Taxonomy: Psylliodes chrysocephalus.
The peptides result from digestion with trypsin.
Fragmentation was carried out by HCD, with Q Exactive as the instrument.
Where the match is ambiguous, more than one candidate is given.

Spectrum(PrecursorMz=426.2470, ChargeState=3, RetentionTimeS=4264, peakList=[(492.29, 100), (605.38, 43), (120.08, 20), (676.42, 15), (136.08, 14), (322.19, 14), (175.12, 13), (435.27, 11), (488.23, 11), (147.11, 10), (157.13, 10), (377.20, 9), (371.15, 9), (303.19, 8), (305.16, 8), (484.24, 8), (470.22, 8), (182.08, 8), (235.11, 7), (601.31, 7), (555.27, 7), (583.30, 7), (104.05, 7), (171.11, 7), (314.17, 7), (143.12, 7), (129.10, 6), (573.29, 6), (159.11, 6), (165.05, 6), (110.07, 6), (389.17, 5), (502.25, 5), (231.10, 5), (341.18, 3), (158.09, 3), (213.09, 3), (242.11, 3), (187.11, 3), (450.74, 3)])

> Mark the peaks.
175.12  y1 +R
322.19  y2 +F
435.27  y3 +L
492.29  y4 +G
605.38  y5 +L
303.19  y5 2+
676.42  y6 +A
187.11  b2 +VS
488.23  b5 +ATE
601.31  b6 +L
158.09  y1-NH3
305.16  y2-NH3
341.18  b4-H2O
470.22  b5-H2O
583.30  b6-H2O
159.11  a2
143.12  internal-LG-CO
171.11  internal-LG
213.09  internal-TE-H2O
231.10  internal-TE
314.17  internal-ELA
389.17  internal-SATE
120.08  imm. F

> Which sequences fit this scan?
VSATELALGLFR (0.99)

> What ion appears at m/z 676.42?
For m/z 676.42, the assignment is y6: the last 6 residues (ALGLFR), charge 1+.

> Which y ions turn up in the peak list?
y1, y2, y3, y4, y5 and y6.

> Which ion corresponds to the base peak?
Ion y4 is the peak at m/z 492.29: the last 4 residues (GLFR), charge 1+.

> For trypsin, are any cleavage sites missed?
Count: 0.